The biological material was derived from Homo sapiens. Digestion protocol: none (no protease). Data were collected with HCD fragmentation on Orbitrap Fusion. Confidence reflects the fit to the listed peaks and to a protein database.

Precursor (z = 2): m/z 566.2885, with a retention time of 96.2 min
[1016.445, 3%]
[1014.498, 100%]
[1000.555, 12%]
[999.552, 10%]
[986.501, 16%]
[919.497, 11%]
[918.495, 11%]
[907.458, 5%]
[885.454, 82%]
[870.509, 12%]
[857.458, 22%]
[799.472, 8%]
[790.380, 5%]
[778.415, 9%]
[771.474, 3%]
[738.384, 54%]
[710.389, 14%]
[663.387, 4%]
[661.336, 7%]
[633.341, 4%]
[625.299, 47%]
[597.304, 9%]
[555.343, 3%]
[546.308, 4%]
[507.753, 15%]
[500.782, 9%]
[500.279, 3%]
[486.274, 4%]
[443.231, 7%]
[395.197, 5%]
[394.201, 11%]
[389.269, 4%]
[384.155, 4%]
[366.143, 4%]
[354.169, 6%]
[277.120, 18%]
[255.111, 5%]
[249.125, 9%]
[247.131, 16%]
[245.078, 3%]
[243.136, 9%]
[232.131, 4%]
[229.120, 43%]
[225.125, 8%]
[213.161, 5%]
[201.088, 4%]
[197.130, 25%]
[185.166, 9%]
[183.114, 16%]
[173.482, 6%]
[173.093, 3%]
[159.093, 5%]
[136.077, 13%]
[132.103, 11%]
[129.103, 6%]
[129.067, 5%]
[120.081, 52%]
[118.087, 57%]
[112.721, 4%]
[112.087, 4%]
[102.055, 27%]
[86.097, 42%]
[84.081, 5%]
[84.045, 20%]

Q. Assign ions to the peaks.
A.
118.087,y1 +V
247.131,y2 +E
394.201,y3 +F
663.387,y5 +RI
778.415,y6 +D
907.458,y7 +E
225.125,b2 +[-17.0265]-QI
354.169,b3 +E
625.299,b5 +DR
738.384,b6 +I
885.454,b7 +F
443.231,b7²⁺
1014.498,b8 +E
507.753,b8²⁺
229.120,y2-H2O
84.045,a1
197.130,a2
597.304,a5
710.389,a6
857.458,a7
986.501,a8
243.136,internal-IE
245.078,internal-ED
249.125,internal-FE-CO
277.120,internal-FE
546.308,internal-RIFE
86.097,immonium L/I
102.055,immonium E
112.087,immonium R-NH3
120.081,immonium F

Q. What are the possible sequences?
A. [-17.0265]-QIEDRIFEV (prob. 99%)
Probably co-isolated: VLWRMIAEL (2+, m/z 565.82): y1 132.103, b2 213.161, b4 555.343, b6 799.472, b7 870.509, y7 918.495, b8 999.552